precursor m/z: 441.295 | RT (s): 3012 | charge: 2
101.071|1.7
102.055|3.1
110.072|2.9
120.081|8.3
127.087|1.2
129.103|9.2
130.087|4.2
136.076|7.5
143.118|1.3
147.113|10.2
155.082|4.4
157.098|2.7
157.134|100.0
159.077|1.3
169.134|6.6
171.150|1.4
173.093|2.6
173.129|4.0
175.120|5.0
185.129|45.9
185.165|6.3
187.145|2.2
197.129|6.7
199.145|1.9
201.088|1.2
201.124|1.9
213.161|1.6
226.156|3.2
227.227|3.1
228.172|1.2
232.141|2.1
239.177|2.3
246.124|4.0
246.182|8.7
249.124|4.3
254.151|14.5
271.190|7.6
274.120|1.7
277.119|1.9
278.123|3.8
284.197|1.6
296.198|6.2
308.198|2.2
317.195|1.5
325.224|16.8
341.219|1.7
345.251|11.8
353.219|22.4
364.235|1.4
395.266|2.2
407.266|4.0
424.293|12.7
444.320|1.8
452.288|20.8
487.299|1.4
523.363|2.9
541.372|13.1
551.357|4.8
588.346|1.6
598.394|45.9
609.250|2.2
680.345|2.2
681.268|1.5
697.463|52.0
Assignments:
y_1 +K	147.113
y_2 +V	246.182
y_3 +V	345.251
y_4 +V	444.320
y_5 +P	541.372
y_5 2+	271.190
y_6 +G	598.394
y_7 +V	697.463
b_2 +AL	185.129
b_3 +V	284.197
b_4 +G	341.219
y_1-H2O	129.103
y_1-NH3	130.087
y_2-H2O	228.172
a_2	157.134
internal GP-CO	127.087
internal GP	155.082
internal VG	157.098
internal PV-CO	169.134
internal VV-CO	171.150
internal LV-CO	185.165
internal PV	197.129
internal VV	199.145
internal LV	213.161
internal VGP	254.151
internal PVV	296.198
internal VGPV	353.219
internal PVVV	395.266
Interpretation: ALVGPVVVK
Assignment confidence: 99%
Elemental formula: C42H76N10O10
Theoretical neutral mass: 880.5746 Da
Bond coverage: 7 of 8
Observed mass: 880.575 Da

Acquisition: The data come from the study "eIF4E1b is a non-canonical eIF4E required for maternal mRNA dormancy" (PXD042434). The sample was obtained from Danio rerio. The proteins were cleaved with trypsin. Precursor fragmentation: HCD.